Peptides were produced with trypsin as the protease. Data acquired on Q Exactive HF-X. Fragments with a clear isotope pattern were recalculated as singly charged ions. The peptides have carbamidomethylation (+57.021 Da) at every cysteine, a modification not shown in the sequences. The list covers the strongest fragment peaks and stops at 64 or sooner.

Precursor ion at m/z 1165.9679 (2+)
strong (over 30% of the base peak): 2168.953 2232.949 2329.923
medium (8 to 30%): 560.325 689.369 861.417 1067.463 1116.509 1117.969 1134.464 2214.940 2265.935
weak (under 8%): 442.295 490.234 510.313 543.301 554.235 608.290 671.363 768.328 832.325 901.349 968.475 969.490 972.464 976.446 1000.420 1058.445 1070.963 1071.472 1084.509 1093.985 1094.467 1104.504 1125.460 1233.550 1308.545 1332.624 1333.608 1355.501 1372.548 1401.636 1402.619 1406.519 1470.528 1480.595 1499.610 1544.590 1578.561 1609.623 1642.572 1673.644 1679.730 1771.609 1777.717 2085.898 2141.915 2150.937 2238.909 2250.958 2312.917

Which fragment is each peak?
ion	m/z
y5	560.325
y6 +E	689.369
y8 +GD	861.417
y9 +D	976.446
y10 +Q	1104.504
y11 +E	1233.550
y12 +V	1332.624
y13 +S[Phospho]	1499.610
y15 +YD	1777.717
b4	554.235
b6 +YD	832.325
b10	1355.501
b11 +D	1470.528
b13 +GD	1642.572
b14 +E	1771.609
y5-NH3	543.301
y6-H2O	671.363
y13-H3PO4	1401.636
y15-H3PO4	1679.730
b4-CH4SO	490.234
b6-CH4SO	768.328
b7-H3PO4	901.349
b8-H3PO4	1000.420
b11-H3PO4	1372.548
b11-CH4SO	1406.519
b13-H3PO4	1544.590
b14-H3PO4	1673.644

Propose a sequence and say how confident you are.
* M[Oxidation]R[Label:13C(6)]EDYDS[Phospho]VEQDGDEPGPQR[Label:13C(6)] (confident)

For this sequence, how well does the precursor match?
With a calculated m/z of 1165.9671, the error comes to +0.7 ppm.

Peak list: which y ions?
y5, y6, y8, y9, y10, y11, y12, y13 and y15.

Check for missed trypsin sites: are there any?
None.